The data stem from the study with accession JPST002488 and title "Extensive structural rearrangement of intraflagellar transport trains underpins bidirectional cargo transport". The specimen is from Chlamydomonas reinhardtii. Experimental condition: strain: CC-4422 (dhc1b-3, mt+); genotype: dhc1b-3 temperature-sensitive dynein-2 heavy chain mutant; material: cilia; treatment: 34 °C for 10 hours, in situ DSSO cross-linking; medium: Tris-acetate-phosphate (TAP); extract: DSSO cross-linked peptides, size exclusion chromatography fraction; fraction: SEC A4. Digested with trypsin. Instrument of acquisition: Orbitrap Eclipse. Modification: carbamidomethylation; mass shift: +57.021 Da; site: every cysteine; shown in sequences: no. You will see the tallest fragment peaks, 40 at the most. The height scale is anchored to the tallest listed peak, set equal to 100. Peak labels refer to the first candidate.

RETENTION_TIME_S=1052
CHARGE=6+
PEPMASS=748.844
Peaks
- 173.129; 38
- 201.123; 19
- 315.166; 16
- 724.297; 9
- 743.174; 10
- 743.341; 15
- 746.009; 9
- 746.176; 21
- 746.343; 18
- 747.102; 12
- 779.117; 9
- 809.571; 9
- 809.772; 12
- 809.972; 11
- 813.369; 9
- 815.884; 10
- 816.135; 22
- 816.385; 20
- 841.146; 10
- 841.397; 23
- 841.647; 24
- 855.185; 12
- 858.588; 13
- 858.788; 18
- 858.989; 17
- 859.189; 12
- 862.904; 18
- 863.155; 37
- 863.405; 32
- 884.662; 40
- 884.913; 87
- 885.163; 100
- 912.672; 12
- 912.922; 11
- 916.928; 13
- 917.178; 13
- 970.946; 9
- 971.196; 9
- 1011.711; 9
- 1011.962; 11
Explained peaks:
813.37 y14 2+
201.12 b2 +TV
315.17 b3 +N
724.30 b6 +MYD
1011.96 b18-NH3 2+
173.13 a2
746.01 parent-NH3 6+
746.18 parent-NH3 6+ isotope
746.34 parent-NH3 6+ 2nd isotope
Call: TVNMYDTQSSTFQPRPEGPFEAEHITDQPAAHEHFDTTR
Certainty: 0.60
Neutral mass: 4487.020 Da